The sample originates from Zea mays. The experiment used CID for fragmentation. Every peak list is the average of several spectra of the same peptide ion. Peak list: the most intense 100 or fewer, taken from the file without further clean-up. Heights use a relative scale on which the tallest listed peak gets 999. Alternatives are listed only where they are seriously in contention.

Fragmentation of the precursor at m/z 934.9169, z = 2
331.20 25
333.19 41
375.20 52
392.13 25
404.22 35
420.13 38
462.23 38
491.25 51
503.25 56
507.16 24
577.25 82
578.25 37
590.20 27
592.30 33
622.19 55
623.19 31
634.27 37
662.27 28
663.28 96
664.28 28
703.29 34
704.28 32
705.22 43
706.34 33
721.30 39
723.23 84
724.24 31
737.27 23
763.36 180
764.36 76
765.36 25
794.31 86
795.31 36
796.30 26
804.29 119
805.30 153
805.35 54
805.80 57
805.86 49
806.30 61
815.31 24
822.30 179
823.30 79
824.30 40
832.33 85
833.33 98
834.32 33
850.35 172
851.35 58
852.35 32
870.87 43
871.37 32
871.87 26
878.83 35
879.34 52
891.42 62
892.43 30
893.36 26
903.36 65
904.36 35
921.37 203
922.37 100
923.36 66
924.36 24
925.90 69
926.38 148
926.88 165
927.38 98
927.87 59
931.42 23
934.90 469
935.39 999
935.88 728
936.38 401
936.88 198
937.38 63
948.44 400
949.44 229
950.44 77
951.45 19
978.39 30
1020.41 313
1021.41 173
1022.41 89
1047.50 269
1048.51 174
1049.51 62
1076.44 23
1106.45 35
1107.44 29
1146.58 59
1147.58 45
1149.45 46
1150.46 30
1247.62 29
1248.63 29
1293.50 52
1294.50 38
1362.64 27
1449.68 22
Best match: GAMC(+57.02)SDTVVGQGNTSAWK (firm)
Modifications: carbamidomethylation on C4
Calculated monoisotopic mass: 1867.8193 Da
Residues whose order the peaks leave open: G1-A2, W17-K18
What each peak is: precursor^2+ 934.90, y9 948.44, y10 1047.50, y9 iso1 949.44, b9 921.37, y7 763.36, b8 822.30, y10 iso1 1048.51, precursor-NH3^2+ iso1 926.88, precursor-NH3^2+ 926.38, b8-H2O 804.29, b9 iso1 922.37, precursor-NH3^2+ iso2 927.38, a8 794.31, b7 723.23, b8 iso1 823.30, y9 iso2 950.44, y7 iso1 764.36, precursor-H2O^2+ 925.90, b9 iso2 923.36, b9-H2O 903.36, y8 891.42, y10 iso2 1049.51, precursor-NH3^2+ iso3 927.87, y11 1146.58, b6 622.19, y15^2+ 805.35, y4 491.25, y15^2+ iso1 805.86, y11 iso1 1147.58, b7-H2O 705.22, y16^2+ 870.87, y2 333.19, b8 iso2 824.30, b4 420.13, a8 iso1 795.31, b11 1106.45, b9-H2O iso1 904.36, y3 404.22, y5 592.30, y6 706.34, y16^2+ iso1 871.37, b7 iso1 724.24, b6 iso1 623.19, b10 978.39, y8 iso1 892.43, y12 iso1 1248.63, b11 iso1 1107.44, y12 1247.62, y13 1362.64, y16^2+ iso2 871.87, a8 iso2 796.30, y7 iso2 765.36, a4 392.13, b5 507.16, b9 iso3 924.36, y9-NH3 931.42, y14 1449.68, y9 iso3 951.45